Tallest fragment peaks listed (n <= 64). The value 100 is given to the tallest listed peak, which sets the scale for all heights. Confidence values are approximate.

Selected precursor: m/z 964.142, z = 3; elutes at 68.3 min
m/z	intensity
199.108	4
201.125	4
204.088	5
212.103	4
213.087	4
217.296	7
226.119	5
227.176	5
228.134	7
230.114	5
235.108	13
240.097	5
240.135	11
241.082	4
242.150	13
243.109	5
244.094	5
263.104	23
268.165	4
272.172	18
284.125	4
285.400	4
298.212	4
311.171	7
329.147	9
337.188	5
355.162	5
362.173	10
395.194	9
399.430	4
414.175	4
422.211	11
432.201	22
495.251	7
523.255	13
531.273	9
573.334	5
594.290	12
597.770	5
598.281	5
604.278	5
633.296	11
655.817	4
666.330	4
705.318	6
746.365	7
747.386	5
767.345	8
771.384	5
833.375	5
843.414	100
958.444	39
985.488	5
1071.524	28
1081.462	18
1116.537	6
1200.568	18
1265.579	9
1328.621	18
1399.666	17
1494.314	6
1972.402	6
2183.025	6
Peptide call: DFVQNYGDAAIALLAQEIDPSQVC[Carbamidomethyl]PR
P(correct): 0.99
Elemental formula: C126H196N34O42S; Calculated mass: 2889.3967 Da; Measured neutral mass: 2889.404 Da
Marked peaks: 843.41 = y7 | 958.44 = y8 | 1071.52 = y9 | 263.10 = b2 | 432.20 = y3 | 1200.57 = y10 | 1081.46 = b10 | 1328.62 = y11 | 272.17 = y2 | 1399.67 = y12 | 235.11 = a2 | 422.21 = y7++ | 362.17 = b3 | 1265.58 = b12 | 329.15 = internal AQE | 531.27 = y4 | 767.35 = b6 | 228.13 = internal VQ | 746.37 = y6 | 604.28 = b5 | 244.09 = internal GDA | 227.18 = internal LL | 243.11 = internal QN | 213.09 = internal DP | 298.21 = internal IAL | 655.82 = y11-H2O++

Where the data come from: Protein cleavage by trypsin. The spectra were recorded on Q Exactive HF.